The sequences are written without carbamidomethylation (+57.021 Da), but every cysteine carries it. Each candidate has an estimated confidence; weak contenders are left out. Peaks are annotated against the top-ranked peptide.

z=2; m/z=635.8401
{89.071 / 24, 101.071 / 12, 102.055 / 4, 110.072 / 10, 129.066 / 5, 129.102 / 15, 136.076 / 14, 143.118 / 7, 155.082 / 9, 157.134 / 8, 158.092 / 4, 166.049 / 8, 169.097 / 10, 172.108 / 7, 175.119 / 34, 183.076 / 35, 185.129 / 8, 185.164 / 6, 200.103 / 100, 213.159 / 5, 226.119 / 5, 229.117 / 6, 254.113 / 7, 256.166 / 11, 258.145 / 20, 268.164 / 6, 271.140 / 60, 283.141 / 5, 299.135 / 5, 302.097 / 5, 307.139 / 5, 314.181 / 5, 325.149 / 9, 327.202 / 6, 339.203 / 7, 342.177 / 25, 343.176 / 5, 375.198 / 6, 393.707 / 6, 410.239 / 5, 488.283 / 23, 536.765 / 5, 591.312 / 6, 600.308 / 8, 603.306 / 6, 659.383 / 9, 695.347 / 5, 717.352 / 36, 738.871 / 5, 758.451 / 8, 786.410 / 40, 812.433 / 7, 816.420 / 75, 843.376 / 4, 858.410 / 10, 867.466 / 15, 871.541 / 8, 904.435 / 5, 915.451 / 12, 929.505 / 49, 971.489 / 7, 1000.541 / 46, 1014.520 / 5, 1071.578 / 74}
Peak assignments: {"175.119": "y1 +R", "375.198": "y3 +AE", "488.283": "y4 +L", "603.306": "y5 +D", "717.352": "y6 +N", "816.420": "y7 +V", "929.505": "y8 +I", "1000.541": "y9 +A", "1071.578": "y10 +A", "200.103": "b2 +AQ", "271.140": "b3 +A", "342.177": "b4 +A", "158.092": "y1-NH3", "591.312": "y11-H2O 2+", "183.076": "b2-NH3", "254.113": "b3-NH3", "325.149": "b4-NH3", "172.108": "a2", "314.181": "a4", "157.134": "internal AI-CO", "185.129": "internal AI", "185.164": "internal IV-CO", "213.159": "internal IV", "229.117": "internal DL", "256.166": "internal AAI", "327.202": "internal IVN", "101.071": "imm. Q", "102.055": "imm. E"}
ID: AQAAIVNDLAER - 0.99
Modifications: none
Molecular formula: C53H91N17O19
Theoretical neutral mass: 1269.6677 Da
Backbone bonds with an ion: 9 of 11
From protein: DNA-directed RNA polymerase subunit beta' (rpoC, Q0RRS9)
Species: Frankia alni

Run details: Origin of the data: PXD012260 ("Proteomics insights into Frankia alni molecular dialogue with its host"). Organism: Frankia alni ACN14a. The sample: strain: ACN14a. enzyme=trypsin. Which instrument? Q Exactive.